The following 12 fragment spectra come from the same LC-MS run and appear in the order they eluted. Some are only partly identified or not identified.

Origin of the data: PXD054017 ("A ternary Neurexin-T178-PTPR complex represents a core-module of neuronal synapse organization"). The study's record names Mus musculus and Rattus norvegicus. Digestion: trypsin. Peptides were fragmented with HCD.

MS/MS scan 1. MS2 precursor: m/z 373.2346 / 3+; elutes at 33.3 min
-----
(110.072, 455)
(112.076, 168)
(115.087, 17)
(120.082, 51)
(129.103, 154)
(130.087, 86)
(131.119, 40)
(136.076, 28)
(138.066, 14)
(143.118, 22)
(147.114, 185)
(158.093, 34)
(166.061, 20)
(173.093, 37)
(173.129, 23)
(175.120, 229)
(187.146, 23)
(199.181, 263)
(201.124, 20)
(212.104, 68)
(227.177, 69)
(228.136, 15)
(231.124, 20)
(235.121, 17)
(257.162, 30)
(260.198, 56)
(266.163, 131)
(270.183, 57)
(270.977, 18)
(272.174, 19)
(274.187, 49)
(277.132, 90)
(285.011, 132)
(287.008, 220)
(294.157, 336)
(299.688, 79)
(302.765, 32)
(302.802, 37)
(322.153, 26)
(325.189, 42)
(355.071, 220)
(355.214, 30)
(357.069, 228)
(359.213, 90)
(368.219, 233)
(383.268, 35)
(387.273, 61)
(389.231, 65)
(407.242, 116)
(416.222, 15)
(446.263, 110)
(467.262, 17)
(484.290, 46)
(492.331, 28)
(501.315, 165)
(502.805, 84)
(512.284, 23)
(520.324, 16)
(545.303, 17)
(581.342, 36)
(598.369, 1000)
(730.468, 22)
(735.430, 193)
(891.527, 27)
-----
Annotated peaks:
175.120  y1
274.187  y2
387.273  y3
501.315  y4
598.369  y5
299.688  y5++
735.430  y6
368.219  y6++
891.527  y7
446.263  y7++
502.805  y8++
227.177  b2
383.268  b3
520.324  b4
158.093  y1-NH3
257.162  y2-NH3
484.290  y4-NH3
581.342  y5-NH3
199.181  a2
492.331  a4
212.104  int(PN)
228.136  int(NI)
235.121  int(HP)
266.163  int(K[Formyl]H-CO)
270.183  int(LK[Formyl])
294.157  int(K[Formyl]H)
325.189  int(PNI)
407.242  int(LK[Formyl]H)
110.072  immonium H
Top hit: LLK[Formyl]HPNIVR (90%)
Precursor error: +4.7 ppm

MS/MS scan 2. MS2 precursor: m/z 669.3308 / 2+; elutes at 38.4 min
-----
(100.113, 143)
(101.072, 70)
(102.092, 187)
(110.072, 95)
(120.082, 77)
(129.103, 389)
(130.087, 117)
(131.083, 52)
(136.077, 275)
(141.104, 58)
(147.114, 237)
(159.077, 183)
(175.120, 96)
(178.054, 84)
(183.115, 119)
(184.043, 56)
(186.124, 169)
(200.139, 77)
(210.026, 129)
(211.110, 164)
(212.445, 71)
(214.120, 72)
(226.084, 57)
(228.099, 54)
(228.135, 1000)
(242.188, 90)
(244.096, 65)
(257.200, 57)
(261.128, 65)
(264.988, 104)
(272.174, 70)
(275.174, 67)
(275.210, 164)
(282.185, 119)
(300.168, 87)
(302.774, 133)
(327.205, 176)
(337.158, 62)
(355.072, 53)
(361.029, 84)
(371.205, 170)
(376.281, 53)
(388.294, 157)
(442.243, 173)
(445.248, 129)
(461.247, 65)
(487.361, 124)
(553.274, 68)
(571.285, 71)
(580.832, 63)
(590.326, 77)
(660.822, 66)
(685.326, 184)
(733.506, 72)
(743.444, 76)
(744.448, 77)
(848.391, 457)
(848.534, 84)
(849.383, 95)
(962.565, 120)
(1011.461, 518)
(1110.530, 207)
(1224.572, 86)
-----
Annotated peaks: none
Top hit: unidentified

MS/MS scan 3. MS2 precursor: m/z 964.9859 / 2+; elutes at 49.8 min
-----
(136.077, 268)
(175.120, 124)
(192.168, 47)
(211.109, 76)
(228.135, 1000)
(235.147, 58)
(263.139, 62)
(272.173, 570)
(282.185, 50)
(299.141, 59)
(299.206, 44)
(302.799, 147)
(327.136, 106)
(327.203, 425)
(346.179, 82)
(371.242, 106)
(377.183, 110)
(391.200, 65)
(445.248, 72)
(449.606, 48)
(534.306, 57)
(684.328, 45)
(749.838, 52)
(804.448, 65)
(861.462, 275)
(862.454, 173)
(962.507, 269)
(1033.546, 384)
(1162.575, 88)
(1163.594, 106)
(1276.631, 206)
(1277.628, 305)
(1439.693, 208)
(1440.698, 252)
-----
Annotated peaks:
175.120  y1
272.173  y2
371.242  y3
534.306  y4
804.448  y6
861.462  y7
962.507  y8
1033.546  y9
1276.631  y11
1439.693  y12
228.135  b2
327.203  b3
211.109  b2-NH3
299.206  a3
235.147  int(VY-CO)
263.139  int(VY)
299.141  int(YY-CO)
327.136  int(YY)
377.183  int(NVY)
136.077  immonium Y
1277.628  y11 13C
1440.698  y12 13C
Top hit: INVYYNEATGNK[Formyl]YVPR (90%)
Precursor error: +7.5 ppm

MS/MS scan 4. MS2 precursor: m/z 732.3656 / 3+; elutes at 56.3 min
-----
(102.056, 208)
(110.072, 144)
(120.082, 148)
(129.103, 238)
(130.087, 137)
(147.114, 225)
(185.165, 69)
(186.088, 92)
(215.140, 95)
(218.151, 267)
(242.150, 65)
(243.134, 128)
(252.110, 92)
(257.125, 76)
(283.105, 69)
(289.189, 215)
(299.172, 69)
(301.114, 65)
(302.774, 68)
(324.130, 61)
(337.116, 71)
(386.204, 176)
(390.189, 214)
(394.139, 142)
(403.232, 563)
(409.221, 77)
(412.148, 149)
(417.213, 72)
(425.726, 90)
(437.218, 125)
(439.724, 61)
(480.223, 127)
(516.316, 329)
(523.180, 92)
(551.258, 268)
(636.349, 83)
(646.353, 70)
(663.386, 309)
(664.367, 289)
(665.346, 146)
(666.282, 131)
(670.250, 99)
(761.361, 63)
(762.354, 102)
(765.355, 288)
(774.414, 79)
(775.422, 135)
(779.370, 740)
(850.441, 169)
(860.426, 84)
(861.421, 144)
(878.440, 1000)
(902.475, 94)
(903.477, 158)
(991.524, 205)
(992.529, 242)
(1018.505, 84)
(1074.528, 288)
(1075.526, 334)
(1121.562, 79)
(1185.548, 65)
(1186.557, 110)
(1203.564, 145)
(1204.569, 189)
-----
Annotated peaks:
147.114  y1
850.441  y7
425.726  y7++
1075.526  y10
1204.569  y11
437.218  b4
551.258  b5
779.370  b7
390.189  b7++
878.440  b8
439.724  b8++
991.524  b9
129.103  y1-H2O
130.087  y1-NH3
417.213  y7-NH3++
1186.557  y11-H2O
761.361  b7-H2O
762.354  b7-NH3
860.426  b8-H2O
861.421  b8-NH3
409.221  a4
215.140  int(LE-CO)
243.134  int(LE)
252.110  int(HN)
324.130  int(GEH)
480.223  int(HNID)
102.056  immonium E
110.072  immonium H
120.082  immonium F
992.529  b9 13C
Top hit: LGEHNIDVLEGGE[Dehydrated]QFIDAEK (30%) or LGEHNIDVLEGGEQFID[Dehydrated]AEK (5%)

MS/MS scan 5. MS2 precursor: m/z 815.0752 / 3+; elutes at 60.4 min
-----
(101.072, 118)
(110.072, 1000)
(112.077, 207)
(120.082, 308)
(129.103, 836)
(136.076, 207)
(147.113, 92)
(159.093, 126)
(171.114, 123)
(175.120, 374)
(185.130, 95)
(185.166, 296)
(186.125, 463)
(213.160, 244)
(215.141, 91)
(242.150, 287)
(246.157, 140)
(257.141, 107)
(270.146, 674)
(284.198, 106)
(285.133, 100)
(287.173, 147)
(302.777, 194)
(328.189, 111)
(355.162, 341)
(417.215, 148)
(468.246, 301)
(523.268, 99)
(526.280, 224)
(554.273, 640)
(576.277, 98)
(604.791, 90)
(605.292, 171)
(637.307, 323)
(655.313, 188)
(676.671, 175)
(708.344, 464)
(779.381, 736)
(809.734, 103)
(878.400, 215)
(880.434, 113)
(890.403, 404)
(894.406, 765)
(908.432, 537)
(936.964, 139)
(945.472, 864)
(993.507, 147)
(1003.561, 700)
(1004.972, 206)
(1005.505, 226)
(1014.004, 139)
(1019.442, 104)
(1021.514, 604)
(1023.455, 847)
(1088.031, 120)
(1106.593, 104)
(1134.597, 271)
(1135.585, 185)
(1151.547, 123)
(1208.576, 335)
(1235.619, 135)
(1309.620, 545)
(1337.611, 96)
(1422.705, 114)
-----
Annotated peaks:
175.120  y1
246.157  y2
523.268  y4
637.307  y5
708.344  y6
779.381  y7
894.406  y8
1023.455  y9
1151.547  y10
576.277  y10++
1208.576  y11
604.791  y11++
1309.620  y12
655.313  y12++
1422.705  y13
945.472  y17++
1014.004  y18++
270.146  b2
417.215  b3
554.273  b4
908.432  b7
1021.514  b8
1134.597  b9
936.964  y17-NH3++
242.150  a2
526.280  a4
880.434  a7
186.125  int(GK)
215.141  int(IT)
257.141  int(FH-CO)
285.133  int(FH)
287.173  int(TGK)
355.162  int(PEQ)
468.246  int(PEQL)
101.072  immonium Q
110.072  immonium H
120.082  immonium F
136.076  immonium Y
Top hit: [Formyl]-QLFHPEQLITGKEDAANNYAR (90%)
Precursor error: +4.5 ppm

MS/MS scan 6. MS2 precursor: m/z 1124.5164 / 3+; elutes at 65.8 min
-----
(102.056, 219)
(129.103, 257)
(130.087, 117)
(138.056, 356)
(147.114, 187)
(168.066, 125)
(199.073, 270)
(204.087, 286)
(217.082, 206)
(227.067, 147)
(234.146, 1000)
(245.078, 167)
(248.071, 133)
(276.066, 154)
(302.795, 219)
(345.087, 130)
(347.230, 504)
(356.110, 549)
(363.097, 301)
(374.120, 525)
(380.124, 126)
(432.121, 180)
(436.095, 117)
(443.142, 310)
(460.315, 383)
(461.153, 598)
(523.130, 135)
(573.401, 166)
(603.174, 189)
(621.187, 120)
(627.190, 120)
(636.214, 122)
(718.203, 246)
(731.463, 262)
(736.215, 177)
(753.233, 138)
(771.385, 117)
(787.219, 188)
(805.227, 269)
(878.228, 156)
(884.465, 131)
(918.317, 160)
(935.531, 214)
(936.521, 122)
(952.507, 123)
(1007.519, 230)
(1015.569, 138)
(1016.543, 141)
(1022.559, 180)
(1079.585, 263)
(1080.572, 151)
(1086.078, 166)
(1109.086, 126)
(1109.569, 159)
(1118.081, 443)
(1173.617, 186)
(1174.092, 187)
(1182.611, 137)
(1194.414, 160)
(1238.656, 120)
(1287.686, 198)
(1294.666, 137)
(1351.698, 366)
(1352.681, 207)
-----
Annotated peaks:
147.114  y1
234.146  y2
347.230  y3
460.315  y4
573.401  y5
731.463  y7
935.531  y9
1022.559  y10
1079.585  y11
1294.666  y14
1351.698  y15
1118.081  y23++
1238.656  y25++
245.078  b2
374.120  b3
461.153  b4
621.187  b5
736.215  b6
1194.414  b10
129.103  y1-H2O
130.087  y1-NH3
1007.519  y21-NH3++
1080.572  y22-H2O++
1086.078  y23-CH4SO++
1109.086  y23-H2O++
1109.569  y23-NH3++
227.067  b2-H2O
356.110  b3-H2O
443.142  b4-H2O
603.174  b5-H2O
718.203  b6-H2O
878.228  b7-H2O
217.082  a2
248.071  int(SC[Carbamidomethyl])
276.066  int(C[Carbamidomethyl]D)
345.087  int(SC[Carbamidomethyl]D-H2O)
363.097  int(SC[Carbamidomethyl]D)
436.095  int(C[Carbamidomethyl]DC[Carbamidomethyl])
523.130  int(SC[Carbamidomethyl]DC[Carbamidomethyl])
102.056  immonium E
Top hit: [Formyl]-ESESC[Carbamidomethyl]DC[Carbamidomethyl]LQGFQLTHSLGGGTGSGM[Oxidation]GTLLISK (90%)
Precursor error: +4.7 ppm

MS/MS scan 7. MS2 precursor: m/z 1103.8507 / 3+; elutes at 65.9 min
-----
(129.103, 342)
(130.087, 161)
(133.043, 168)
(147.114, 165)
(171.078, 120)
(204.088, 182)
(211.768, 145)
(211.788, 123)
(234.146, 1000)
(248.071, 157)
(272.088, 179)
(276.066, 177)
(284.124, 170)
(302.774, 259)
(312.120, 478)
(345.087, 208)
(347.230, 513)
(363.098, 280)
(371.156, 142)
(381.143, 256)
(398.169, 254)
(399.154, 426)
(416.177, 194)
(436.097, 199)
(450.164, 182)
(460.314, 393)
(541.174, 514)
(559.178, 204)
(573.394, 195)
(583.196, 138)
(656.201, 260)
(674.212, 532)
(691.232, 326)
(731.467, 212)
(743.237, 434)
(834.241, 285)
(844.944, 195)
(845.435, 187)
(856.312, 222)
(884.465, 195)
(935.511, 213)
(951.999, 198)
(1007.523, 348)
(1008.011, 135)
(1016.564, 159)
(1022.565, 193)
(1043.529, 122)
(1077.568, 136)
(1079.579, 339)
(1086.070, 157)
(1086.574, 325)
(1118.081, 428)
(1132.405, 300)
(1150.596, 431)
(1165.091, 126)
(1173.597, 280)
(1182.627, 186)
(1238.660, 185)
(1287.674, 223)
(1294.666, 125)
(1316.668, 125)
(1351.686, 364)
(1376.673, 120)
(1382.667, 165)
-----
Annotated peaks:
147.114  y1
234.146  y2
347.230  y3
460.314  y4
573.394  y5
731.467  y7
935.511  y9
1022.565  y10
1079.579  y11
1294.666  y14
1351.686  y15
844.944  y18++
951.999  y20++
1118.081  y23++
1238.660  y25++
312.120  b3
399.154  b4
559.178  b5
674.212  b6
834.241  b7
1132.405  b10
129.103  y1-H2O
130.087  y1-NH3
1007.523  y21-NH3++
1173.597  y24-NH3++
381.143  b4-H2O
541.174  b5-H2O
656.201  b6-H2O
284.124  a3
371.156  a4
248.071  int(SC[Carbamidomethyl])
276.066  int(C[Carbamidomethyl]D)
345.087  int(SC[Carbamidomethyl]D-H2O)
363.098  int(SC[Carbamidomethyl]D)
436.097  int(C[Carbamidomethyl]DC[Carbamidomethyl])
133.043  immonium C(cam)
Top hit: [Glu->pyro-Glu]-EAESC[Carbamidomethyl]DC[Carbamidomethyl]LQGFQLTHSLGGGTGSGM[Oxidation]GTLLISK (75%)

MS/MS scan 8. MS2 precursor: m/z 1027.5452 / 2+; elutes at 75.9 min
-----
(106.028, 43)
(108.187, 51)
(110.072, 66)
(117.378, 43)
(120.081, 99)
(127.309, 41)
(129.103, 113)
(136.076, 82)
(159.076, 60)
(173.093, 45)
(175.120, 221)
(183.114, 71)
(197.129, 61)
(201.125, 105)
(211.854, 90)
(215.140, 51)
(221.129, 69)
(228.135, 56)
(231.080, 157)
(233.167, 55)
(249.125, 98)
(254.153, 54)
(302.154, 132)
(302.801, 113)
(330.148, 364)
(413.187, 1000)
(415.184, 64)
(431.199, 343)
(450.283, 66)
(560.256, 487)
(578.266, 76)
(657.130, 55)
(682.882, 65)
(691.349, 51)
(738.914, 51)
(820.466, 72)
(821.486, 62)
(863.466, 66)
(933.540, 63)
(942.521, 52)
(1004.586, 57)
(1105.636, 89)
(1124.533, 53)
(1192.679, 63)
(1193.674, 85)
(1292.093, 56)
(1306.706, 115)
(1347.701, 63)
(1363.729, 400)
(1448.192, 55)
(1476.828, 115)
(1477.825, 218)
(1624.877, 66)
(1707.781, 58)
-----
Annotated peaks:
175.120  y1
450.283  y3
820.466  y6
933.540  y7
1004.586  y8
1105.636  y9
1192.679  y10
1306.706  y11
1363.729  y12
1476.828  y13
738.914  y13++
231.080  b2
330.148  b3
431.199  b4
578.266  b5
691.349  b6
413.187  b4-H2O
560.256  b5-H2O
302.154  a3
173.093  int(TA)
183.114  int(VT-H2O)
201.125  int(VT)
221.129  int(TF-CO)
249.125  int(TF)
120.081  immonium F
1193.674  y10 13C
Top hit: [Formyl]-MAVTFIGNSTAIQELFKR (90%)
Precursor error: +4.5 ppm

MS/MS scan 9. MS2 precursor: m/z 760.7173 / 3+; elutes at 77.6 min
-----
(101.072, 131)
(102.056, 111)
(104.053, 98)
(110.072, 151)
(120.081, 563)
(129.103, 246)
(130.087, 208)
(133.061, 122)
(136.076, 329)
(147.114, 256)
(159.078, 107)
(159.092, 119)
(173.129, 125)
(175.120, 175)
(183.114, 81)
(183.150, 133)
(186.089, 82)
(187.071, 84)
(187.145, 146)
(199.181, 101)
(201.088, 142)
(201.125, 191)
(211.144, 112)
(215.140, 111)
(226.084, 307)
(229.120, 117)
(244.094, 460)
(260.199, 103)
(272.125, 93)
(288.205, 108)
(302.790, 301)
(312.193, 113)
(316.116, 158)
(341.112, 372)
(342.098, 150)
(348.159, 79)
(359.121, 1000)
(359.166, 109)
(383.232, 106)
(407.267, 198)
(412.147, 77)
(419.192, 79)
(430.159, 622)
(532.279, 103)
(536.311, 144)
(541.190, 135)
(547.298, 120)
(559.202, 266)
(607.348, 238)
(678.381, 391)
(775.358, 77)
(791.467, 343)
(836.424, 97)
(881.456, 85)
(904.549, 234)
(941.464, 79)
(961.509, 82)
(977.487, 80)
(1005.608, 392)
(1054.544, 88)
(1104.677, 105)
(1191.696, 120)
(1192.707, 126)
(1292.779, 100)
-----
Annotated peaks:
147.114  y1
260.199  y2
407.267  y3
536.311  y4
607.348  y5
678.381  y6
791.467  y7
904.549  y8
1005.608  y9
1104.677  y10
1191.696  y11
961.509  y19++
244.094  b2
359.121  b3
430.159  b4
559.202  b5
129.103  y1-H2O
130.087  y1-NH3
226.084  b2-H2O
341.112  b3-H2O
342.098  b3-NH3
412.147  b4-H2O
541.190  b5-H2O
159.078  int(GT)
173.129  int(VT-CO)
183.114  int(VT-H2O)
187.071  int(DA)
187.145  int(TL-CO)
201.088  int(AE)
201.125  int(VT)
215.140  int(TL)
229.120  int(EV)
272.125  int(VGD)
316.116  int(DAE)
348.159  int(AEF)
419.192  int(AAEF)
101.072  immonium Q
102.056  immonium E
120.081  immonium F
1192.707  y11 13C
Top hit: [Formyl]-SQDAEVGDGTTSVTLLAAEFLK (85%)
Precursor error: +5.8 ppm

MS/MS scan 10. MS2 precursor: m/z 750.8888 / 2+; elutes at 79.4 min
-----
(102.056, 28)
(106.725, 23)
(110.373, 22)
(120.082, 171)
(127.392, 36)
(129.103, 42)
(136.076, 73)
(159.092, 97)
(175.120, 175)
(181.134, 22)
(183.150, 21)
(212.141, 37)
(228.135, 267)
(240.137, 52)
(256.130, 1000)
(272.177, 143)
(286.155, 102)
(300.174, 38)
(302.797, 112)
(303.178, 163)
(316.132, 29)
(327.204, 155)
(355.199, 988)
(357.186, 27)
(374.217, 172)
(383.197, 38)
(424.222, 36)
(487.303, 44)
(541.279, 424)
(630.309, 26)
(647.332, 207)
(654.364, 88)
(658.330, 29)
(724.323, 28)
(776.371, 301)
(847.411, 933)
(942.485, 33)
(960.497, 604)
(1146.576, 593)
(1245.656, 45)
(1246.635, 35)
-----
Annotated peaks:
175.120  y1
303.178  y2
374.217  y3
487.303  y4
647.332  y5
776.371  y6
847.411  y7
960.497  y8
1146.576  y9
1245.656  y10
256.130  b2
355.199  b3
541.279  b4
654.364  b5
286.155  y2-NH3
357.186  y3-NH3
630.309  y5-NH3
942.485  y8-H2O
228.135  a2
327.204  a3
272.177  int(WI-CO)
300.174  int(WI)
102.056  immonium E
159.092  immonium W
Top hit: [Formyl]-NIVWIAEC[Carbamidomethyl]IAQR (90%)
Precursor error: +5.0 ppm

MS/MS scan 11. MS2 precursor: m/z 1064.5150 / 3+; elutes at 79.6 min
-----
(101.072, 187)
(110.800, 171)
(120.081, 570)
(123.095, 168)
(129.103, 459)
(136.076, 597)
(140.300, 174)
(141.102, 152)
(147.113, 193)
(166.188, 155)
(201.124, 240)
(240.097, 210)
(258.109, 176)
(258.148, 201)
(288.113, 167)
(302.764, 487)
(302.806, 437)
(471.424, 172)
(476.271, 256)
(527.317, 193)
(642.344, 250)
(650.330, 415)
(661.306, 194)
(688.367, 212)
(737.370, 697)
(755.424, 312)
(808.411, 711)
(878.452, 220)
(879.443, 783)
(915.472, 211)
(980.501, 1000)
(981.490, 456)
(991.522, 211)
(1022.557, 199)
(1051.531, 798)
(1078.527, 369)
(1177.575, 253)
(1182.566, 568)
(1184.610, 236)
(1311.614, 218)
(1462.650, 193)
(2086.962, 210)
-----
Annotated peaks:
147.113  y1
476.271  y4
650.330  y6
737.370  y7
808.411  y8
879.443  y9
980.501  y10
1051.531  y11
1182.566  y12
1311.614  y13
642.344  b5
755.424  b6
915.472  b7
1078.527  b8
1177.575  b9
129.103  y1-H2O
258.148  y2-H2O
201.124  a2
240.097  int(EQ-H2O)
258.109  int(EQ)
527.317  int(IKEK[Formyl])
101.072  immonium Q
120.081  immonium F
136.076  immonium Y
Top hit: DIKEK[Formyl]LC[Carbamidomethyl]YVALDFEQEMATAASSSSLEK (50%) or DIK[Formyl]EKLC[Carbamidomethyl]YVALDFEQEMATAASSSSLEK (30%) or [Formyl]-DIKEKLC[Carbamidomethyl]YVALDFEQEMATAASSSSLEK (5%)

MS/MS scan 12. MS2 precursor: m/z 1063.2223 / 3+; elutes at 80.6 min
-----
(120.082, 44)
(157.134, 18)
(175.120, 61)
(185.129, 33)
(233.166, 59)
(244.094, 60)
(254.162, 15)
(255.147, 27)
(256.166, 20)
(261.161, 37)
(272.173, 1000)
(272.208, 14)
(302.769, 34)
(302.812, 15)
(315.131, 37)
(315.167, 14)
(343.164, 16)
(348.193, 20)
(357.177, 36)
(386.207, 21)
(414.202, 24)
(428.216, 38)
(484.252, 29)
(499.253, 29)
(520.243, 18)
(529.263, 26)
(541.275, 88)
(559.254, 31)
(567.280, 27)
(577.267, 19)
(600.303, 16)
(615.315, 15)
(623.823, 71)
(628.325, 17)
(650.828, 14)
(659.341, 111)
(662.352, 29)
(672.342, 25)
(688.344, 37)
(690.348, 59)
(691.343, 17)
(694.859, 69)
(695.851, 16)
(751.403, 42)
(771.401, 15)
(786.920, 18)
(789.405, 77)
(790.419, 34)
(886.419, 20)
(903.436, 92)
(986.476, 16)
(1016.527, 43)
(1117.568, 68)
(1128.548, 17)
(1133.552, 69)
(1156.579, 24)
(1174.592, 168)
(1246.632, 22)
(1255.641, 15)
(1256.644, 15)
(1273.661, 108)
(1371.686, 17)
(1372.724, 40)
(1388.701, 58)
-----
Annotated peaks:
175.120  y1
789.405  y7
1133.552  y10
567.280  y10++
1246.632  y11
623.823  y11++
659.341  y12++
1388.701  y13
694.859  y13++
1273.661  y23++
771.401  y7-H2O
386.207  y7-H2O++
615.315  y11-NH3++
650.828  y12-NH3++
1371.686  y13-NH3
256.166  int(AAL)
357.177  int(LE[Carbamidomethyl]G)
428.216  int(QGLE)
Top hit: TLQGLEIELQSQLSMKAALE[Carbamidomethyl]GTLAETEAR (30%)